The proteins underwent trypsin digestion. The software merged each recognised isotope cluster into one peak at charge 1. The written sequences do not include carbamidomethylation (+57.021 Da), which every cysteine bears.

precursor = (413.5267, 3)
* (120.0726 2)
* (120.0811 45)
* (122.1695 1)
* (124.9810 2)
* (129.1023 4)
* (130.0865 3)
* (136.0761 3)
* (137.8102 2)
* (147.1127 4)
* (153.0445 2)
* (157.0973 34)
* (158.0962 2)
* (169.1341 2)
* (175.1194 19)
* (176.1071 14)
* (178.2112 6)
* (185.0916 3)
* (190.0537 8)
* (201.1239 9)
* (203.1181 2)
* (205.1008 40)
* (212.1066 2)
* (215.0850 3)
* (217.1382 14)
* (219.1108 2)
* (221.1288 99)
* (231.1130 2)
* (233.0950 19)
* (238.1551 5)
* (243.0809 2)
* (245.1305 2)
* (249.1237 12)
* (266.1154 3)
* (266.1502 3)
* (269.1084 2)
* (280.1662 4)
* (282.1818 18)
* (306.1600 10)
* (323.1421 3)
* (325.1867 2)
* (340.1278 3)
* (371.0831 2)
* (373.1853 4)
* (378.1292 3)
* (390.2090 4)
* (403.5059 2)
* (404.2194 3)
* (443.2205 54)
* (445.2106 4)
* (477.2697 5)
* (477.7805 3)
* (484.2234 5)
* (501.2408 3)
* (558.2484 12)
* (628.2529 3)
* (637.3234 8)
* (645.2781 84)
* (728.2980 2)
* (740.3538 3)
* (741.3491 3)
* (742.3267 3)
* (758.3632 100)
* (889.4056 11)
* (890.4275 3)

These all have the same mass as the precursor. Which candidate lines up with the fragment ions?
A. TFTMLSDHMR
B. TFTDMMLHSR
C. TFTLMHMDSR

Result: A, TFTMLSDHMR. Matched b and y ions by option: 10 for A, 4 for B and 6 for C.

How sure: near certain
Ion assignments:
  758.3632 y6
  221.1288 a2
  645.2781 y5
  443.2205 y3
  120.0811 immonium F
  205.1008 int. TM-28
  233.0950 int. TM
  175.1194 y1
  217.1382 int. ML-28
  558.2484 y4
  249.1237 b2
  889.4056 y7
  306.1600 y2
  201.1239 int. LS
  445.2106 y7(2+)
  340.1278 int. SDH
  740.3538 y6-18
  323.1421 y5(2+)
  628.2529 y5-17
  215.0850 int. TM-18
  269.1084 int. HM
  245.1305 int. ML
  231.1130 b2-18